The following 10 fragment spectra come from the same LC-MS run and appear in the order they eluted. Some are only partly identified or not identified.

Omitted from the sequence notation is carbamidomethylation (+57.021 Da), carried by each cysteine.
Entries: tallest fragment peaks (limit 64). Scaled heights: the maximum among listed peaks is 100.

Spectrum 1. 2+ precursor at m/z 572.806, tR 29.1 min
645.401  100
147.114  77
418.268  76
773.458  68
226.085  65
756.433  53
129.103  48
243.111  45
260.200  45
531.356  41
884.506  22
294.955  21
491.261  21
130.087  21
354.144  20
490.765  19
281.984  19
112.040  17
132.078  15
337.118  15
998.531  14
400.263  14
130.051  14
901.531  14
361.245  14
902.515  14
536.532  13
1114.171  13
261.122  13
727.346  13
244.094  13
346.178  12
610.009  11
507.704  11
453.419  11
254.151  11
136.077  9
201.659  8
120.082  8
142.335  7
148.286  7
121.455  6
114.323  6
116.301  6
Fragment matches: 129.103 is y1-H2O; 130.051 is b1; 130.087 is y1-NH3; 147.114 is y1; 226.085 is b2-H2O; 243.111 is internal NQ; 244.094 is b2; 260.200 is y2; 354.144 is b3-H2O; 361.245 is y3; 400.263 is y4-H2O; 418.268 is y4; 531.356 is y5; 645.401 is y6; 727.346 is b6; 756.433 is y7-NH3; 773.458 is y7; 884.506 is y8-NH3; 901.531 is y8; 998.531 is y9-NH3
Possible peptides:
- (ac)-SNQQNLGTIK (99%)
Calculated monoisotopic mass: 1143.5884 Da

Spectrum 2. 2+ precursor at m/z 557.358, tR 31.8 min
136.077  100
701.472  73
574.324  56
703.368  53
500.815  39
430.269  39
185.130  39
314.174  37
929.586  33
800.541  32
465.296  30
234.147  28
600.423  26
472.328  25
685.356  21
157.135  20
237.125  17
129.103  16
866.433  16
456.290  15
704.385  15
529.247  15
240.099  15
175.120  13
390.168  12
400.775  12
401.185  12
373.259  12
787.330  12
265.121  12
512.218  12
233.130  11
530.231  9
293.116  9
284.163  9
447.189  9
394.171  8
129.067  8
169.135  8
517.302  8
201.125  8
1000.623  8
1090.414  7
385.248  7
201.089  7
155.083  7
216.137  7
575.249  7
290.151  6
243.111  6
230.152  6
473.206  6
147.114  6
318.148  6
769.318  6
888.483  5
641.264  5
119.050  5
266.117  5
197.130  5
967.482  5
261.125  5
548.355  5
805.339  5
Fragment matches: 157.135 is a2; 175.120 is y1; 185.130 is b2; 314.174 is b3; 373.259 is y3; 400.775 is y7(2+); 456.290 is y8-H2O(2+); 465.296 is y8(2+); 472.328 is y4; 500.815 is y9(2+); 548.355 is p-H2O(2+); 600.423 is y5; 701.472 is y6; 800.541 is y7; 929.586 is y8; 1000.623 is y9
Possible peptides:
- LAEVTKVVVR (99%)
Calculated monoisotopic mass: 1112.6917 Da
Apparently also in the isolation window: EQGPYETYEGSPVSK (3+, m/z 557.59): 147.114 is y1; 234.147 is y2; 430.269 is y4; 517.302 is y5; 574.324 is y6; 575.249 is b5; 703.368 is y7; 805.339 is b7; 866.433 is y8; 967.482 is y9

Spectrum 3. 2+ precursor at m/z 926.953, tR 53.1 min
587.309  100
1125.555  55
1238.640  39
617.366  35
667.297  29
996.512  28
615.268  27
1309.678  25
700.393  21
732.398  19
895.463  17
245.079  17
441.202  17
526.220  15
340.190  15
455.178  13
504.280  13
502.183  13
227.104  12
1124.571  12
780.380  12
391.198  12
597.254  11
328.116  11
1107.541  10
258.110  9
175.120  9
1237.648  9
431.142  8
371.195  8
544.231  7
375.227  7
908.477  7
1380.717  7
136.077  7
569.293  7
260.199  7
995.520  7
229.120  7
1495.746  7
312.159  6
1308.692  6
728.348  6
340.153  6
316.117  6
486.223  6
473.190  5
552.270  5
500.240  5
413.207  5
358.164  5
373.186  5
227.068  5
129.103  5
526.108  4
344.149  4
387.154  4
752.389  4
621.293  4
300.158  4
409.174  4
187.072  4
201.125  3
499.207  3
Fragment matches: 136.077 is imm. Y; 175.120 is y1; 187.072 is internal DA; 201.125 is internal LS; 227.068 is b2-H2O; 229.120 is internal DI; 245.079 is b2; 258.110 is internal DAA; 300.158 is internal IDA; 340.153 is b3-H2O; 344.149 is internal DID; 358.164 is b3; 371.195 is internal IDAA; 373.186 is y3-H2O; 391.198 is y3; 455.178 is b4-H2O; 473.190 is b4; 504.280 is y4; 526.220 is b5-H2O; 544.231 is b5; 597.254 is b6-H2O; 615.268 is b6; 617.366 is y5; 728.348 is b7; 732.398 is y6; 895.463 is y7; 996.512 is y8; 1107.541 is y9-H2O; 1125.555 is y9; 1238.640 is y10; 1309.678 is y11; 1380.717 is y12; 1495.746 is y13
Possible peptides:
- EDIDAAIETYN(deam)LLSER (99%)
Calculated monoisotopic mass: 1851.8738 Da

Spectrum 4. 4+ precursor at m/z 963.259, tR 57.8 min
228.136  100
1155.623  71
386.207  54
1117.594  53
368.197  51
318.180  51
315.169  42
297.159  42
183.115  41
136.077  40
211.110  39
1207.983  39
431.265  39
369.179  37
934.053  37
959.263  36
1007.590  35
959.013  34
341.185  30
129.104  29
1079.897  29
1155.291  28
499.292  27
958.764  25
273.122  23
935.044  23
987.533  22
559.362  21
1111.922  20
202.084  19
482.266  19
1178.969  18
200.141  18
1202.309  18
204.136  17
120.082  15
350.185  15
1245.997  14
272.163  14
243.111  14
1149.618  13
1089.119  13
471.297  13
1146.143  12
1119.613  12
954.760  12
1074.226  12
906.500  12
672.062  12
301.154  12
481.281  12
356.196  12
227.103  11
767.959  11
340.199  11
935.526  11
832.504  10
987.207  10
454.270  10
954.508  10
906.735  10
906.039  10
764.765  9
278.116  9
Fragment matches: 120.082 is imm. F; 129.104 is y1-H2O; 136.077 is imm. Y; 200.141 is a2; 202.084 is internal NS; 204.136 is y2; 211.110 is b2-NH3; 228.136 is b2; 272.163 is internal SAI; 273.122 is internal NSA; 278.116 is internal YN; 297.159 is b3-H2O; 301.154 is y3-NH3; 315.169 is b3; 318.180 is y3; 368.197 is b4-H2O; 369.179 is b4-NH3; 386.207 is b4; 431.265 is y4; 471.297 is a5; 481.281 is b5-H2O; 482.266 is b5-NH3; 499.292 is b5; 559.362 is y5; 672.062 is y17(3+); 767.959 is y13(2+); 934.053 is y16(2+); 958.764 is p-NH3(4+); 959.013 is p-NH3(4+) iso1; 959.263 is p-NH3(4+) iso2; 1007.590 is y17(2+); 1079.897 is y26(3+); 1089.119 is y18(2+); 1117.594 is y27(3+); 1146.143 is y19(2+); 1155.291 is y28(3+); 1155.623 is y28(3+) iso1; 1178.969 is y29(3+); 1207.983 is y30(3+); 1245.997 is y31(3+)
Possible peptides:
- LNSAIIYDRDFSYNYFGFKTLERSYLLKINGK with an M+1 precursor (45%)
- LNSAIIYDRDFSYN(deam)YFGFKTLERSYLLKINGK (35%)
- LNSAIIYDR(cit)DFSYNYFGFKTLERSYLLKINGK (5%)

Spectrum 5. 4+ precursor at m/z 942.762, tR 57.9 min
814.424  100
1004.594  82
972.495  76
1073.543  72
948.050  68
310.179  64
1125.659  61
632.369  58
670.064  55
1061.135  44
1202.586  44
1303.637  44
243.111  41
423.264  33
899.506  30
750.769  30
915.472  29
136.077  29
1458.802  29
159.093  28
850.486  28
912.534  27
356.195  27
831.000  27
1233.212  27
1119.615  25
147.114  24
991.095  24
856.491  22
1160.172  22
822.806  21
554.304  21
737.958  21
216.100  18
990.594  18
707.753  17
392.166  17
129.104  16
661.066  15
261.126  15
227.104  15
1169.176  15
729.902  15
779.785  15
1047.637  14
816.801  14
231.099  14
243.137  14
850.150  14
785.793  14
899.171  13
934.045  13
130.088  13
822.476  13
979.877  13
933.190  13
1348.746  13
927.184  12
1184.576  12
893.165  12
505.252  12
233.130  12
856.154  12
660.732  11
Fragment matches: 129.104 is y1-H2O; 130.088 is y1-NH3; 136.077 is imm. Y; 147.114 is y1; 159.093 is imm. W; 216.100 is internal SQ; 231.099 is internal TE; 233.130 is internal PY-CO; 243.137 is internal IE; 261.126 is internal PY; 310.179 is y2; 392.166 is internal PYM; 423.264 is y3; 505.252 is internal PYML; 554.304 is y4; 632.369 is b16(3+); 670.064 is b17(3+); 707.753 is b18(3+); 737.958 is b13(2+); 750.769 is b19(3+); 779.785 is b20(3+); 814.424 is y6; 822.476 is b21(3+); 822.806 is b21(3+) iso1; 831.000 is b14(2+); 856.154 is b22(3+); 856.491 is b22(3+) iso1; 899.171 is b23(3+); 899.506 is b23(3+) iso1; 912.534 is b15(2+); 915.472 is y7; 948.050 is b16(2+); 972.495 is y8; 1004.594 is b17(2+); 1061.135 is b18(2+); 1073.543 is y9; 1125.659 is b19(2+); 1160.172 is b20-H2O(2+); 1169.176 is b20(2+); 1184.576 is y10-H2O; 1202.586 is y10; 1233.212 is b21(2+); 1303.637 is y11
Possible peptides:
- (pyro)-QGRVRKVVKAQQLWYAIIESQTETGTPYMLYK (99%)
Calculated monoisotopic mass: 3766.9869 Da

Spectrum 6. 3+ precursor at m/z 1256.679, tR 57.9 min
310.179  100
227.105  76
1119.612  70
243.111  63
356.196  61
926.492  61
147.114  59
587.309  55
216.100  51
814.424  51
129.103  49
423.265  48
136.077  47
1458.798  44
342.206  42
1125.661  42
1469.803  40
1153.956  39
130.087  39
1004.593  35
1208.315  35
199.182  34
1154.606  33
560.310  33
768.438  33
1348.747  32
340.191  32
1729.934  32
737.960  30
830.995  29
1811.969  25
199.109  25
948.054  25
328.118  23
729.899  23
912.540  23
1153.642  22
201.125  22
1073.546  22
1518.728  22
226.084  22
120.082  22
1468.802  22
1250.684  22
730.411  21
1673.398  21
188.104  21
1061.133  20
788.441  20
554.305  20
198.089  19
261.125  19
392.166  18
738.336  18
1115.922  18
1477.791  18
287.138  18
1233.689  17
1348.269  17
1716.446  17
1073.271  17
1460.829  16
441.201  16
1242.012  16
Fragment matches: 129.103 is y1-H2O; 130.087 is y1-NH3; 136.077 is imm. Y; 147.114 is y1; 310.179 is y2; 392.166 is internal PYM; 423.265 is y3; 554.305 is y4; 737.960 is b13(2+); 814.424 is y6; 830.995 is b14(2+); 912.540 is b15(2+); 948.054 is b16(2+); 1004.593 is b17(2+); 1061.133 is b18(2+); 1073.546 is y9; 1125.661 is b19(2+); 1250.684 is p-H2O(3+); 1468.802 is b26-H2O(2+); 1518.728 is y13; 1673.398 is b29(2+); 1729.934 is b30(2+)
Possible peptides:
- (pyro)-QGRVRKVVKAQQLWYAIIESQTETGTPYMLYK (90%)
Calculated monoisotopic mass: 3766.9869 Da

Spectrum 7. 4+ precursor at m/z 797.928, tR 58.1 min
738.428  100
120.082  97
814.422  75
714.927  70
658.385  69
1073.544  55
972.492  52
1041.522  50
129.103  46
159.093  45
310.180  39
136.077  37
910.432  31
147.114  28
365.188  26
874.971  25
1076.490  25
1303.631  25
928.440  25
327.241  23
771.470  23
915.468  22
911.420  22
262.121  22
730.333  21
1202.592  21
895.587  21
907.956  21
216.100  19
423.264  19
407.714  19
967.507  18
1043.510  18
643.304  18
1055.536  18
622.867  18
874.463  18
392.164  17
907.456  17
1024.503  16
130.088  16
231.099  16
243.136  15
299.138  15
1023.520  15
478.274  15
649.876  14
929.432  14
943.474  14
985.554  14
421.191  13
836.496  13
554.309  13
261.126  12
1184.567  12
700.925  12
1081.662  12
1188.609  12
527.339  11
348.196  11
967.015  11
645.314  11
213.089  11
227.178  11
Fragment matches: 129.103 is y1-H2O; 130.088 is y1-NH3; 136.077 is imm. Y; 147.114 is y1; 159.093 is imm. W; 213.089 is internal TE-H2O; 216.100 is internal SQ; 227.178 is internal II; 231.099 is internal TE; 243.136 is internal IE; 261.126 is internal PY; 310.180 is y2; 327.241 is b3; 348.196 is internal YAI; 392.164 is internal PYM; 407.714 is y6(2+); 421.191 is internal WYA; 423.264 is y3; 554.309 is y4; 622.867 is b10(2+); 649.876 is b11-NH3(2+); 658.385 is b11(2+); 714.927 is b12(2+); 771.470 is b13(2+); 814.422 is y6; 895.587 is b8; 915.468 is y7; 972.492 is y8; 985.554 is b17-NH3(2+); 1055.536 is y9-H2O; 1073.544 is y9; 1081.662 is b9; 1184.567 is y10-H2O; 1202.592 is y10; 1303.631 is y11
Possible peptides:
- KVVKAQQLWYAIIESQTETGTPYMLYK (99%)
Calculated monoisotopic mass: 3187.6628 Da

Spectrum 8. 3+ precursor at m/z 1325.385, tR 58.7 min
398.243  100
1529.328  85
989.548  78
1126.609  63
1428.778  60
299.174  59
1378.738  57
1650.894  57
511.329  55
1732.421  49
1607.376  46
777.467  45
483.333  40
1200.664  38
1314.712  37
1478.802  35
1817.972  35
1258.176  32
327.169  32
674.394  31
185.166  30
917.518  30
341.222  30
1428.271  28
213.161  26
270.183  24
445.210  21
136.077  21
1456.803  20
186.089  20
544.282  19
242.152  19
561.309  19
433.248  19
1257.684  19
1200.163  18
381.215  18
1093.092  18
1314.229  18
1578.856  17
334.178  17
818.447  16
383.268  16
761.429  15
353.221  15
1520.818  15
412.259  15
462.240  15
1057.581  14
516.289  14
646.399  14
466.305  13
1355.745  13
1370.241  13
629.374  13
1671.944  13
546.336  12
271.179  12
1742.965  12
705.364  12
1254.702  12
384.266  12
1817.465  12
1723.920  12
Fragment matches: 136.077 is imm. Y; 185.166 is a2; 186.089 is internal QG; 213.161 is b2; 242.152 is internal IQ; 299.174 is internal IQG; 334.178 is internal GLY; 341.222 is b3; 381.215 is b4-NH3; 398.243 is b4; 412.259 is internal IQGL; 462.240 is internal QGLY; 483.333 is a5; 511.329 is b5; 646.399 is a6; 674.394 is b6; 761.429 is b7; 777.467 is y7; 818.447 is b8; 917.518 is b9; 989.548 is y9; 1057.581 is y20(2+); 1093.092 is y21(2+); 1126.609 is y10; 1200.163 is y23(2+); 1200.664 is b12-H2O; 1254.702 is y11; 1257.684 is y24(2+); 1258.176 is y24(2+) iso1; 1314.229 is y25(2+); 1355.745 is y12; 1370.241 is y26-NH3(2+); 1378.738 is y26(2+); 1428.271 is y27(2+); 1428.778 is y27(2+) iso1; 1456.803 is y13; 1478.802 is y28(2+); 1520.818 is y29-NH3(2+); 1529.328 is y29(2+); 1578.856 is y30(2+); 1607.376 is y31(2+); 1650.894 is y32(2+); 1723.920 is y33-NH3(2+); 1732.421 is y33(2+); 1817.465 is y35(2+); 1817.972 is y35(2+) iso1
Possible peptides:
- VIQGLYSGVTTVELDTLAAETAATLTTKHPDYAILAAR (99%)
Calculated monoisotopic mass: 3973.1048 Da

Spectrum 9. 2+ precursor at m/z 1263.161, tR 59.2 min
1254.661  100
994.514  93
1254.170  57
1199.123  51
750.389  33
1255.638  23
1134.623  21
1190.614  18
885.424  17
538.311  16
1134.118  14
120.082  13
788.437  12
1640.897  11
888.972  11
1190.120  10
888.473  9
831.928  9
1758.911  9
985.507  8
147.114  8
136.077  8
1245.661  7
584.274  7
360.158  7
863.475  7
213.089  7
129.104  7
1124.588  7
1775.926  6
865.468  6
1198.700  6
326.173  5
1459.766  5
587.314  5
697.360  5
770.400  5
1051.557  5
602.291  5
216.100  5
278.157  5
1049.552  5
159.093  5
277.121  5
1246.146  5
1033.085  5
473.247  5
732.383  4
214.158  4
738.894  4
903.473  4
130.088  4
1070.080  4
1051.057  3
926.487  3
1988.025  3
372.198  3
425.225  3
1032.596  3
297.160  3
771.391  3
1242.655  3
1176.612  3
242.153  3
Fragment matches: 120.082 is imm. F; 129.104 is y1-H2O; 130.088 is y1-NH3; 147.114 is y1; 159.093 is imm. W; 213.089 is internal PD; 278.157 is y2; 326.173 is internal IPD; 425.225 is y3; 538.311 is y4; 732.383 is y6-H2O; 738.894 is b12(2+); 750.389 is y6; 770.400 is b6; 831.928 is b13(2+); 863.475 is y7; 885.424 is b7; 888.473 is b14(2+); 888.972 is b14(2+) iso1; 985.507 is b16-H2O(2+); 994.514 is b16(2+); 1049.552 is y8; 1051.057 is b17(2+); 1051.557 is b17(2+) iso1; 1070.080 is y17(2+); 1124.588 is b18(2+); 1134.118 is y18(2+); 1134.623 is y18(2+) iso1; 1190.120 is b19(2+); 1190.614 is b19(2+) iso1; 1254.170 is p-H2O(2+); 1254.661 is p-NH3(2+); 1640.897 is y13; 1758.911 is b14-NH3; 1775.926 is b14; 1988.025 is b16
Possible peptides:
- EEQRARDLFFALWIPDLFMK (99%)
Calculated monoisotopic mass: 2524.2937 Da

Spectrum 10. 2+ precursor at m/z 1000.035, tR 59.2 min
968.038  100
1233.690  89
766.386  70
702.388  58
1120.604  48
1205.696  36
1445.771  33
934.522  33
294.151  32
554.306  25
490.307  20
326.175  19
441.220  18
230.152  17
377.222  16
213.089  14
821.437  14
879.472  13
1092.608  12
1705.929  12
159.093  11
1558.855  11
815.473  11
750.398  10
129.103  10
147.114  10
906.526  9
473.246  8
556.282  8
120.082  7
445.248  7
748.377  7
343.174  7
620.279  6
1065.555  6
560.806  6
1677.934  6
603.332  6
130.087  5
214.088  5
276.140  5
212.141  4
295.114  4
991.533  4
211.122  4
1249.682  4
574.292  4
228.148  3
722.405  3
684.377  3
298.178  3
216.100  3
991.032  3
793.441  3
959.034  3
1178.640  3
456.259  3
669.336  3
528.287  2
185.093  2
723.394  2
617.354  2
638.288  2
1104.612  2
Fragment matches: 120.082 is imm. F; 129.103 is y1-H2O; 130.087 is y1-NH3; 147.114 is y1; 159.093 is imm. W; 185.093 is internal PD-CO; 211.122 is b2-NH3; 213.089 is internal PD; 228.148 is b2; 230.152 is y2-CH4SO; 276.140 is y2-H2O; 294.151 is y2; 295.114 is internal FM(ox); 326.175 is internal IPD; 343.174 is b3; 377.222 is y3-CH4SO; 441.220 is y3; 456.259 is b4; 473.246 is internal PDLF; 490.307 is y4-CH4SO; 554.306 is y4; 560.806 is b9(2+); 603.332 is b5; 617.354 is b10(2+); 620.279 is internal PDLFM(ox); 669.336 is y5; 702.388 is y6-CH4SO; 722.405 is a6; 723.394 is b12(2+); 748.377 is y6-H2O; 750.398 is b6; 766.386 is y6; 793.441 is a7; 815.473 is y7-CH4SO; 821.437 is b7; 879.472 is y7; 906.526 is a8; 934.522 is b8; 968.038 is p-CH4SO(2+); 991.032 is p-H2O(2+); 991.533 is p-NH3(2+); 1065.555 is y8; 1092.608 is a9; 1120.604 is b9; 1178.640 is y9; 1205.696 is a10; 1233.690 is b10; 1249.682 is y10; 1445.771 is b12; 1558.855 is b13; 1677.934 is a14; 1705.929 is b14
Possible peptides:
- ARDLFFALWIPDLFM(ox)K (99%)
Calculated monoisotopic mass: 1998.0437 Da

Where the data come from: Taxonomy: Homo sapiens. For digestion, trypsin was used. Frag. method: HCD.